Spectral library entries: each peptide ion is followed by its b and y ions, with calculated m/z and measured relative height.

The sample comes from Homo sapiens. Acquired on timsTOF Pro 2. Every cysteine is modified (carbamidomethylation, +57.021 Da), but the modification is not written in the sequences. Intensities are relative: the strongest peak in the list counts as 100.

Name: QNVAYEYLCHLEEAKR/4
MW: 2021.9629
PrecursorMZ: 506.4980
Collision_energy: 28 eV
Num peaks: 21
342.177 64 b3+
374.251 29 y3+
413.214 27 b4+
441.743 62 y7++
503.294 20 y4+
521.759 72 y8++
576.278 34 b5+
578.301 26 y9++
632.336 34 y5+
659.832 100 y10++
705.320 11 b6+
724.354 44 y11++
745.420 49 y6+
805.885 15 y12++
841.404 19 y13++
868.384 19 b7+
882.479 46 y7+
981.468 17 b8+
1042.510 25 y8+
1155.594 10 y9+
1318.657 15 y10+

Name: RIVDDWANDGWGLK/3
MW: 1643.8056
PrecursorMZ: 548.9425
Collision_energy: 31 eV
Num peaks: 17
270.192 31 b2+
317.218 58 y3+
369.261 30 b3+
484.288 71 b4+
503.298 23 y4+
523.756 46 y9++
543.254 37 b9++
560.319 50 y5+
599.315 100 b5+
675.346 38 y6+
749.857 33 b13++
785.394 79 b6+
789.389 86 y7+
856.431 52 b7+
860.426 33 y8+
1046.505 18 y9+
1161.532 20 y10+

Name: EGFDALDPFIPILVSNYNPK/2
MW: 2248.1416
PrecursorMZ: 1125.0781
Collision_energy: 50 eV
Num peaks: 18
244.166 68 y2+
358.208 55 y3+
449.167 57 b4+
520.204 53 b5+
521.272 57 y4+
633.288 62 b6+
635.315 42 y5+
722.347 27 y6+
748.315 100 b7+
821.415 44 y7+
845.368 44 b8+
934.499 28 y8+
992.436 23 b9+
1105.520 30 b10+
1144.636 56 y10+
1257.720 22 y11+
1501.841 38 y13+
1616.868 18 y14+

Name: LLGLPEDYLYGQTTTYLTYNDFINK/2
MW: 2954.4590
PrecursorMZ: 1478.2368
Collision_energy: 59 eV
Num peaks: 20
284.197 50 b3+
374.240 45 y3+
397.281 32 b4+
521.308 74 y4+
623.376 35 b6+
636.335 5 y5+
738.403 38 b7+
750.378 85 y6+
901.467 28 b8+
913.441 71 y7+
1014.489 12 y8+
1014.551 34 b9+
1127.573 38 y9+
1177.614 100 b10+
1234.635 34 b11+
1290.636 18 y10+
1463.742 5 b13+
1492.732 11 y12+
1593.780 21 y13+
1665.837 5 b15+

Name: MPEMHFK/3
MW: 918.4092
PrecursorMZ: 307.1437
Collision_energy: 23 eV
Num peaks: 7
281.644 7 y4++
294.181 65 y2+
358.143 100 b3+
394.692 7 y6++
431.240 66 y3+
562.281 55 y4+
691.323 69 y5+

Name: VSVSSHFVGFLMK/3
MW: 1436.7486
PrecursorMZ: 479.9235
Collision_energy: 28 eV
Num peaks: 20
278.153 47 y2+
391.237 66 y3+
489.765 89 y8++
533.281 45 y9++
538.306 49 y4+
576.797 74 y10++
595.327 59 y5+
597.299 52 b6+
626.331 100 y11++
646.329 46 b12++
669.847 53 y12++
694.396 44 y6+
744.367 40 b7+
841.464 29 y7+
843.436 64 b8+
978.523 47 y8+
1047.526 61 b10+
1065.555 27 y9+
1152.587 29 y10+
1251.655 58 y11+

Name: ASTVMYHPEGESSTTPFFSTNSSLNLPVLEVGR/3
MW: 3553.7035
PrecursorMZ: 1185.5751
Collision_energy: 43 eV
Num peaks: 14
573.336 51 y5+
699.391 47 y13++
769.457 36 y7+
882.541 27 y8+
985.435 37 b18++
989.026 100 y18++
996.584 24 y9+
1109.668 4 y10+
1177.105 4 y22++
1180.013 45 b22++
1270.137 23 y24++
1280.071 21 b24++
1393.634 24 b26++
1612.758 28 b30++

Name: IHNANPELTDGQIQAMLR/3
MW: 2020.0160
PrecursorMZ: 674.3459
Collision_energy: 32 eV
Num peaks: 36
288.203 23 y2+
324.167 33 b6++
365.193 16 b3+
366.215 27 y6++
388.688 30 b7++
419.243 16 y3+
436.230 43 b4+
445.230 62 b8++
490.281 17 y4+
495.754 22 b9++
550.273 68 b5+
553.267 21 b10++
566.793 20 y10++
581.778 26 b11++
618.339 100 y5+
623.335 35 y11++
645.807 53 b12++
647.326 21 b6+
702.349 30 b13++
731.423 22 y6+
736.382 20 y13++
766.379 18 b14++
776.369 37 b7+
801.897 10 b15++
859.482 35 y7+
889.453 25 b8+
916.503 30 y8+
990.500 6 b9+
1031.530 42 y9+
1105.527 12 b10+
1132.578 8 y10+
1162.549 2 b11+
1245.662 13 y11+
1290.607 6 b12+
1403.691 8 b13+
1471.757 12 y13+

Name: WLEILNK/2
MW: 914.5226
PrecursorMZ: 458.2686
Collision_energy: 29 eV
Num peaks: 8
261.156 10 y2+
300.171 100 b2+
374.240 68 y3+
429.213 72 b3+
487.324 95 y4+
542.297 83 b4+
616.366 87 y5+
729.451 80 y6+

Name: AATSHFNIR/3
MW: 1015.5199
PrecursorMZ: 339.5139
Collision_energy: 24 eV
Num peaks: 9
288.203 59 y2+
343.690 100 y5++
387.206 89 y6++
402.246 43 y3+
437.730 59 y7++
549.314 59 y4+
686.373 54 y5+
773.405 43 y6+
874.453 23 y7+

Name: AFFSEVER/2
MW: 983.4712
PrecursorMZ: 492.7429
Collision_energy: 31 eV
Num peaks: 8
219.113 30 b2+
304.162 22 y2+
366.181 20 b3+
403.230 8 y3+
532.273 37 y4+
619.305 97 y5+
766.373 100 y6+
913.441 13 y7+

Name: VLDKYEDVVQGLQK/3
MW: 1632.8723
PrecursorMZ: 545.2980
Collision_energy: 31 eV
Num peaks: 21
213.160 55 b2+
275.171 34 y2+
388.255 64 y3+
432.211 86 b7++
445.277 78 y4+
573.336 100 y5+
619.345 39 b5+
653.854 35 y11++
672.404 94 y6+
711.367 64 y12++
748.388 28 b6+
767.909 72 y13++
771.472 23 y7+
863.415 76 b7+
886.499 46 y8+
962.483 12 b8+
1015.542 18 y9+
1061.551 30 b9+
1178.605 15 y10+
1359.715 5 b12+
1421.727 10 y12+

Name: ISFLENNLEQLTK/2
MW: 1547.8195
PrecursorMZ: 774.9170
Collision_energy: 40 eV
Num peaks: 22
201.123 22 b2+
248.160 21 y2+
348.192 100 b3+
361.245 22 y3+
461.276 41 b4+
489.303 53 y4+
590.318 46 b5+
618.346 43 y5+
704.361 33 b6+
731.430 41 y6+
818.404 19 b7+
845.473 19 y7+
931.488 20 b8+
959.516 36 y8+
1060.531 6 b9+
1088.558 70 y9+
1188.589 7 b10+
1201.642 75 y10+
1301.674 3 b11+
1348.711 29 y11+
1402.721 17 b12+
1435.743 22 y12+

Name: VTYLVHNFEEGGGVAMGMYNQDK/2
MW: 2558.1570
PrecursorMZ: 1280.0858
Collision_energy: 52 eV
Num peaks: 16
390.198 43 y3+
477.271 55 b4+
576.339 69 b5+
667.305 61 y5+
713.398 90 b6+
827.441 100 b7+
855.367 43 y7+
974.509 53 b8+
986.407 7 y8+
1057.444 59 y9+
1103.552 52 b9+
1156.513 48 y10+
1232.595 83 b10+
1327.577 23 y13+
1502.727 51 b14+
1573.765 17 b15+